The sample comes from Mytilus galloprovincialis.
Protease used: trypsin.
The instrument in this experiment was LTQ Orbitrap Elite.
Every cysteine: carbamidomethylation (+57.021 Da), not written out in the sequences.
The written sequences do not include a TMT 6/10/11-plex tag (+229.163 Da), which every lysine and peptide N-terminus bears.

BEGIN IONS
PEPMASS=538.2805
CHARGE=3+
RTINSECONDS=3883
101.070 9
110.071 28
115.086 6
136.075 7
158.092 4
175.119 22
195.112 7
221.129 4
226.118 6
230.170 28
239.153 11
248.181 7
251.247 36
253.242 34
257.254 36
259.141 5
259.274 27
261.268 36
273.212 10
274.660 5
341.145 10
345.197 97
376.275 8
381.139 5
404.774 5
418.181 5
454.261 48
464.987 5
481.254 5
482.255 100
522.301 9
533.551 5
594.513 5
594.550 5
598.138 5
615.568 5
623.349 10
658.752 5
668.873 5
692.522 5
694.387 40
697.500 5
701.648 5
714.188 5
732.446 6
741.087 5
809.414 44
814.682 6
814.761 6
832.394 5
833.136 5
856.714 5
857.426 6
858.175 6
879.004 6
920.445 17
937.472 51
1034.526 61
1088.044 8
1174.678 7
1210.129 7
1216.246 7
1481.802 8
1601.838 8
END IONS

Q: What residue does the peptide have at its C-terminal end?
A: The residue is arginine (R).

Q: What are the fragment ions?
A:
| m/z | ion |
|---|---|
| 175.119 | y1 |
| 522.301 | y4 |
| 623.349 | y5 |
| 694.387 | y6 |
| 809.414 | y7 |
| 937.472 | y8 |
| 1034.526 | y9 |
| 345.197 | b1 |
| 482.255 | b2 |
| 158.092 | y1-NH3 |
| 259.141 | y2-NH3 |
| 920.445 | y8-NH3 |
| 454.261 | a2 |
| 195.112 | int. PP |
| 226.118 | int. PQ |
| 341.145 | int. PQD |
| 101.070 | imm(Q) |
| 110.071 | imm(H) |
| 230.170 | cleaved tag |

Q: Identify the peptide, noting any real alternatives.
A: DHPPQDATFVTR (confidence 99%)

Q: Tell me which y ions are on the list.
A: y1, y4, y5, y6, y7, y8 and y9.